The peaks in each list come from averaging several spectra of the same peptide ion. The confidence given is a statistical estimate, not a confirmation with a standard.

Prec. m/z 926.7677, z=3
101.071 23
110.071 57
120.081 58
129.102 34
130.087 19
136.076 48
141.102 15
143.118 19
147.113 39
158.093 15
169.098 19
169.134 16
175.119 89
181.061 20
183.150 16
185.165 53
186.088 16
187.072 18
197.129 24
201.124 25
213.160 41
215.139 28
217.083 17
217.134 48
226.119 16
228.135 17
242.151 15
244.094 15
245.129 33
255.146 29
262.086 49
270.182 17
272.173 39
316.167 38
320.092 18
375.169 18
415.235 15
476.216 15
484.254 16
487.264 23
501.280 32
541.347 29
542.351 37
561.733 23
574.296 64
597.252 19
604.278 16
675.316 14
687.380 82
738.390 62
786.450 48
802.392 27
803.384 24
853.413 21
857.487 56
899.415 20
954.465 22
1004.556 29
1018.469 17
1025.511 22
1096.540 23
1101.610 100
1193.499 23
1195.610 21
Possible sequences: {"VLGEN(deam)GQEAVGSM(ox)GDDTPFAVLSSQPR": "90%"}
Elemental formula: C116H184N32O45S
Calculated monoisotopic mass: 2777.2814 Da
Organism: Escherichia coli
Peak identities:
* 175.119 = y1
* 272.173 = y2
* 487.264 = y4
* 574.296 = y5
* 687.380 = y6
* 786.450 = y7
* 857.487 = y8
* 1004.556 = y9
* 1101.610 = y10
* 213.160 = b2
* 270.182 = b3
* 899.415 = b9
* 158.093 = y1-NH3
* 255.146 = y2-NH3
* 185.165 = a2
* 228.135 = AVG internal
* 316.167 = PFA internal
* 320.092 = M(ox)GD internal
* 415.235 = PFAV internal
* 101.071 = Q immonium
* 120.081 = F immonium

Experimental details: The sample under study is from Escherichia coli. Method used for fragmentation: HCD.